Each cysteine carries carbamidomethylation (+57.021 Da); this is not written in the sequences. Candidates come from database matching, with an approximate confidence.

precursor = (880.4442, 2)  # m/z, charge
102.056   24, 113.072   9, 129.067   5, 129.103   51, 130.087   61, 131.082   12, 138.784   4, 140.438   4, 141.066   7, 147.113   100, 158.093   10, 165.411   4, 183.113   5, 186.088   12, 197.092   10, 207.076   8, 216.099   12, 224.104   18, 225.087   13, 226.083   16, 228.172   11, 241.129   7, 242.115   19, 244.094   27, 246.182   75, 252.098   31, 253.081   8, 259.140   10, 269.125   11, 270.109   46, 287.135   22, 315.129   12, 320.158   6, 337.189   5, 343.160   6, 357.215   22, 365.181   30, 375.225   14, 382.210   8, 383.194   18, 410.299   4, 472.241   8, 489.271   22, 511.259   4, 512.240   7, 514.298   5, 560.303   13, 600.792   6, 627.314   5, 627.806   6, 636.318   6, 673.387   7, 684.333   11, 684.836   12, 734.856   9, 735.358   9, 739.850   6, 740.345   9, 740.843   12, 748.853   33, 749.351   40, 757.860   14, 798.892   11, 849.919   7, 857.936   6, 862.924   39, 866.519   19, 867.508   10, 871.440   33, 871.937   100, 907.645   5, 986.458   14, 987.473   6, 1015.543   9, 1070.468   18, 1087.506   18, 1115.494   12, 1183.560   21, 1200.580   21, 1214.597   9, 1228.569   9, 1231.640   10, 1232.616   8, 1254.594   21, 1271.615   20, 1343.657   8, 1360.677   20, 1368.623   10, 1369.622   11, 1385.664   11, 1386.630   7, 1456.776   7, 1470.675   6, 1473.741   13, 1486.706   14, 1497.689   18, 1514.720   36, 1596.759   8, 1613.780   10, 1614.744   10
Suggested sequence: unassigned

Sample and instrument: Sample organism: Pteropus alecto. The peptides result from digestion with trypsin. Data were collected with HCD fragmentation on Q Exactive HF.